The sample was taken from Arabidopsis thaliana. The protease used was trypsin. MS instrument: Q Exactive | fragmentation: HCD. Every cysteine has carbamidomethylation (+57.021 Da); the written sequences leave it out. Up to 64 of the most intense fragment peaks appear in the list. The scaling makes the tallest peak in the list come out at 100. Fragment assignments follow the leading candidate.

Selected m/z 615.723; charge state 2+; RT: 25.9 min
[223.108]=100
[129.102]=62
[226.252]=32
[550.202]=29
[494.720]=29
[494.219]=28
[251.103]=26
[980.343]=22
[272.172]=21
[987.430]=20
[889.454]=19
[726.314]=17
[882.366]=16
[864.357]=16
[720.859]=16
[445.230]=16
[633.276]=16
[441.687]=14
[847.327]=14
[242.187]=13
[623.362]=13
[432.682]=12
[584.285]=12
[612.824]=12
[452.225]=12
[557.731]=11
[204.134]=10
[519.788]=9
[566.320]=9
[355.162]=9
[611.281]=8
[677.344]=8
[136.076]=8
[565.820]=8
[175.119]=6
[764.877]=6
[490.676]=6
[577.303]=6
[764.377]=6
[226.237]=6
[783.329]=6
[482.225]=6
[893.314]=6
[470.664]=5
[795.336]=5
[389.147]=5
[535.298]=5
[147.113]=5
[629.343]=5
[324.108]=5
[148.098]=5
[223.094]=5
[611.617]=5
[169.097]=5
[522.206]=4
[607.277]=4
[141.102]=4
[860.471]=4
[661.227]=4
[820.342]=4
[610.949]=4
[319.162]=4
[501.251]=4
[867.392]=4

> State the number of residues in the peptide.
Number of residues: 10.

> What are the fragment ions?
y1-18 129.102
imm. Y 136.076
y1 147.113
y2 204.134
a2 223.108
b2 251.103
y3 319.162
y8-98(2+) 441.687
y4 482.225
y8(2+) 490.676
y6 726.314
y7-98 795.336
y8-98 882.366
y7 893.314
y8 980.343

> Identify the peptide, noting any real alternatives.
SYSS[Phospho]PM[Oxidation]YDGK
Confidence: secure, 99%

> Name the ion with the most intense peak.
The identity of the m/z 223.108 peak is a2: the first 2 residues (SY), charge 1+, minus CO.

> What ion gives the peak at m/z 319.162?
You are looking at y3 at m/z 319.162, which corresponds to the last 3 residues (DGK), charge 1+.

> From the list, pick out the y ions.
y1, y2, y3, y4, y6, y7 and y8.

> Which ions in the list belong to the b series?
b2.